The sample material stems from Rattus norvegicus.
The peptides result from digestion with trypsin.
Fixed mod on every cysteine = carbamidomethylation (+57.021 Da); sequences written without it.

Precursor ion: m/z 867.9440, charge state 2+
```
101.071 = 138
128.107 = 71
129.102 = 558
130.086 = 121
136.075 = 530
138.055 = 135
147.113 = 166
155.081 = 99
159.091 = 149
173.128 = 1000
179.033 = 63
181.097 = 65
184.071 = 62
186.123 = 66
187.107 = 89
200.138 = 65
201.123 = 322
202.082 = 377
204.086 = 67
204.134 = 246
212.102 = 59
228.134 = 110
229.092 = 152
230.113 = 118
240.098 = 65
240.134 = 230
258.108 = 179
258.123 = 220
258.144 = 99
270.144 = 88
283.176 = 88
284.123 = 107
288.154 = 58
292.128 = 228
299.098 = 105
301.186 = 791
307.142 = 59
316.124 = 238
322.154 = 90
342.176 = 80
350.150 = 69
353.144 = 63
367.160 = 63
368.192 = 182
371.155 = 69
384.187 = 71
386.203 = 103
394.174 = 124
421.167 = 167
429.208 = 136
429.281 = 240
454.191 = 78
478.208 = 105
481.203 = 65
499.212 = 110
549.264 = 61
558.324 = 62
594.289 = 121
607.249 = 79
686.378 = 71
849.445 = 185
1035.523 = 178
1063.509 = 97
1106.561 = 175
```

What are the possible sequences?
SISNNLAWYQEKPGK [99%]

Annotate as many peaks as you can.
y1 147.113
y2 204.134
y3 301.186
y4 429.281
y5 558.324
y6 686.378
y7 849.445
y8 1035.523
y9 1106.561
b2 201.123
b3 288.154
y1-H2O 129.102
y1-NH3 130.086
y2-H2O 186.123
y2-NH3 187.107
y3-H2O 283.176
b3-H2O 270.144
b4-H2O 384.187
b5-NH3 499.212
a2 173.128
internal-PG 155.081
internal-SN-H2O 184.071
internal-NL-CO 200.138
internal-SN 202.082
internal-NL 228.134
internal-NN 229.092
internal-QE-CO 230.113
internal-QE-H2O 240.098
internal-EK-H2O 240.134
internal-QE 258.108
internal-AW 258.123
internal-EK 258.144
internal-YQ 292.128
internal-SNN 316.124
internal-WY-CO 322.154
internal-NNL 342.176
internal-WY 350.150
internal-QEK-H2O 368.192
internal-QEK 386.203
internal-ISNN 429.208
internal-WYQ 478.208
internal-YQEK 549.264
internal-WYQE 607.249
immonium Q 101.071
immonium Y 136.075
immonium W 159.091

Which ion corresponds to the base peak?
m/z 173.128 is identified as a2, representing the first 2 residues (SI), charge 1+, minus CO.